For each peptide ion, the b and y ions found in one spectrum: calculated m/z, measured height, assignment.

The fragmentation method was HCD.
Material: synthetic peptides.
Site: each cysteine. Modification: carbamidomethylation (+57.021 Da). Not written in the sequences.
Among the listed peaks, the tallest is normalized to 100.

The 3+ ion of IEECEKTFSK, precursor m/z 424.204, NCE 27
    147.113 | 13 <y1>
    234.145 | 14 <y2>
    243.134 | 10 <b2>
    370.203 | 1 <y6++>
    381.213 | 8 <y3>
    450.218 | 23 <y7++>
    482.261 | 13 <y4>
    514.740 | 34 <y8++>
    519.234 | 1 <b8++>
    579.261 | 100 <y9++>
    610.356 | 9 <y5>
    739.398 | 11 <y6>
    899.429 | 14 <y7>
    1028.472 | 1 <y8>

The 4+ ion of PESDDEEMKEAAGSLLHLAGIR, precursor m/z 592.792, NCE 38
    175.119 | 31 <y1>
    227.103 | 38 <b2>
    314.135 | 10 <b3>
    333.706 | 44 <y6++>
    345.224 | 13 <y3>
    390.248 | 14 <y7++>
    416.262 | 74 <y4>
    429.162 | 14 <b4>
    518.817 | 15 <y10++>
    529.346 | 89 <y5>
    544.189 | 20 <b5>
    554.335 | 26 <y11++>
    589.854 | 19 <y12++>
    654.375 | 26 <y13++>
    666.405 | 100 <y6>
    673.231 | 11 <b6>
    714.688 | 17 <y20+++>
    779.489 | 36 <y7>
    802.274 | 12 <b7>
    1307.743 | 9 <y13>

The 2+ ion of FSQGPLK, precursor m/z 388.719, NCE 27
    147.113 | 85 <y1>
    235.108 | 20 <b2>
    260.197 | 26 <y2>
    414.271 | 31 <y4>
    542.330 | 27 <y5>
    629.362 | 100 <y6>

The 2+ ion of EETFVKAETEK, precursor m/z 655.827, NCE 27
    147.113 | 39 <y1>
    259.092 | 26 <b2>
    276.155 | 14 <y2>
    360.140 | 15 <b3>
    377.203 | 18 <y3>
    526.785 | 100 <y9++>
    577.283 | 23 <y5>
    591.306 | 30 <y10++>
    705.378 | 63 <y6>
    804.446 | 40 <y7>
    951.515 | 37 <y8>
    1052.562 | 43 <y9>

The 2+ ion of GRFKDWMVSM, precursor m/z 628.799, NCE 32
    150.058 | 49 <y1>
    214.130 | 8 <b2>
    237.090 | 100 <y2>
    336.159 | 10 <y3>
    361.198 | 6 <b3>
    395.703 | 18 <b6++>
    461.224 | 46 <b7++>
    489.293 | 18 <b4>
    510.758 | 33 <b8++>
    554.274 | 17 <b9++>
    604.320 | 71 <b5>
    790.399 | 35 <b6>
    921.440 | 86 <b7>
    1020.508 | 42 <b8>

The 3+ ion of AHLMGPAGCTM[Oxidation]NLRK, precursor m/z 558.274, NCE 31
    147.113 | 5 <y1>
    209.103 | 100 <b2>
    303.214 | 5 <y2>
    304.155 | 4 <b6++>
    322.187 | 44 <b3>
    339.192 | 1 <y5++>
    339.673 | 1 <b7++>
    368.184 | 2 <b8++>
    389.716 | 4 <y6++>
    416.298 | 3 <y3>
    453.228 | 6 <b4>
    469.731 | 3 <y7++>
    498.242 | 7 <y8++>
    510.249 | 17 <b5>
    530.341 | 8 <y4>
    533.760 | 3 <y9++>
    582.287 | 22 <y10++>
    610.797 | 47 <y11++>
    676.318 | 33 <y12++>
    678.339 | 6 <b7>
    732.860 | 34 <y13++>
    735.361 | 6 <b8>
    763.855 | 1 <b14++>
    778.424 | 13 <y6>
    895.391 | 1 <b9>
    938.455 | 5 <y7>
    995.476 | 10 <y8>
    1066.513 | 6 <y9>
    1220.587 | 5 <y11>

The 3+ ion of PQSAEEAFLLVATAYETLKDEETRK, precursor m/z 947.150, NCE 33
    147.113 | 16 <y1>
    226.119 | 100 <b2>
    313.151 | 40 <b3>
    384.188 | 15 <b4>
    513.230 | 16 <b5>
    642.273 | 13 <b6>
    662.347 | 64 <y5>
    706.357 | 14 <y11++>
    713.310 | 15 <b7>
    777.374 | 31 <y6>
    792.399 | 20 <y13++>
    827.918 | 39 <y14++>
    860.378 | 14 <b8>
    905.469 | 24 <y7>
    933.994 | 24 <y16++>
    973.463 | 22 <b9>
    990.536 | 17 <y17++>
    1086.547 | 19 <b10>
    1099.589 | 11 <y19++>
    1119.600 | 30 <y9>
    1164.110 | 18 <y20++>
    1185.615 | 13 <b11>
    1228.631 | 38 <y21++>
    1248.643 | 23 <y10>
    1264.150 | 18 <y22++>
    1307.666 | 33 <y23++>
    1411.706 | 40 <y11>
    1482.743 | 19 <y12>
    1583.791 | 21 <y13>
    1654.828 | 19 <y14>
    1753.897 | 17 <y15>

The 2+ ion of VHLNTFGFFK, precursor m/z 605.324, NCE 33
    147.113 | 16 <y1>
    237.135 | 100 <b2>
    294.181 | 20 <y2>
    350.219 | 23 <b3>
    356.692 | 1 <b6++>
    385.203 | 1 <b7++>
    441.250 | 6 <y3>
    464.262 | 2 <b4>
    498.271 | 13 <y4>
    555.790 | 72 <y9++>
    565.309 | 2 <b5>
    645.340 | 9 <y5>
    712.378 | 1 <b6>
    746.387 | 9 <y6>
    769.399 | 6 <b7>
    860.430 | 31 <y7>
    916.468 | 6 <b8>
    973.514 | 62 <y8>
    1063.536 | 1 <b9>
    1110.573 | 2 <y9>

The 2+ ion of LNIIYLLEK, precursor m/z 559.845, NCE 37
    147.113 | 12 <y1>
    228.134 | 100 <b2>
    276.155 | 23 <y2>
    341.218 | 19 <b3>
    389.239 | 35 <y3>
    389.739 | 1 <y6++>
    454.302 | 1 <b4>
    502.324 | 21 <y4>
    617.366 | 4 <b5>
    665.387 | 43 <y5>
    730.450 | 1 <b6>
    778.471 | 26 <y6>
    891.555 | 12 <y7>
    1005.598 | 5 <y8>

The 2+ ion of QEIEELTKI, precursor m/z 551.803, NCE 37
    132.102 | 16 <y1>
    258.108 | 35 <b2>
    260.197 | 100 <y2>
    361.245 | 55 <y3>
    371.193 | 9 <b3>
    474.329 | 22 <y4>
    486.256 | 20 <b8++>
    500.235 | 4 <b4>
    603.371 | 29 <y5>
    629.278 | 3 <b5>
    732.414 | 45 <y6>
    845.498 | 14 <y7>
    974.540 | 5 <y8>

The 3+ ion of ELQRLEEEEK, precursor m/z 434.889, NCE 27
    147.113 | 21 <y1>
    243.134 | 4 <b2>
    276.155 | 29 <y2>
    405.198 | 10 <y3>
    466.738 | 100 <y7++>
    514.256 | 3 <b8++>
    527.294 | 4 <b4>
    530.767 | 90 <y8++>
    534.241 | 52 <y4>
    587.309 | 14 <y9++>
    663.283 | 28 <y5>
    776.367 | 10 <y6>

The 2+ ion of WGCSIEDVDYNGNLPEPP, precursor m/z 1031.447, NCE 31
    116.071 | 7 <y1>
    213.123 | 100 <y2>
    244.108 | 1 <b2>
    404.139 | 1 <b3>
    439.219 | 5 <y4>
    552.303 | 1 <y5>
    604.255 | 1 <b5>
    733.297 | 2 <b6>
    848.324 | 1 <b7>
    947.393 | 2 <b8>
    1062.420 | 2 <b9>
    1225.483 | 1 <b10>
    1339.526 | 1 <b11>
    1510.590 | 1 <b13>
    1623.674 | 1 <b14>

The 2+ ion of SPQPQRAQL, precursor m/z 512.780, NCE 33
    132.102 | 2 <y1>
    185.092 | 9 <b2>
    260.160 | 1 <y2>
    313.151 | 6 <b3>
    356.709 | 4 <y6++>
    383.204 | 1 <b7++>
    447.233 | 2 <b8++>
    469.264 | 6 <y8++>
    487.299 | 3 <y4>
    615.357 | 3 <y5>
    694.363 | 1 <b6>
    712.410 | 100 <y6>
    765.400 | 1 <b7>
    840.469 | 15 <y7>
    893.459 | 1 <b8>
    937.521 | 1 <y8>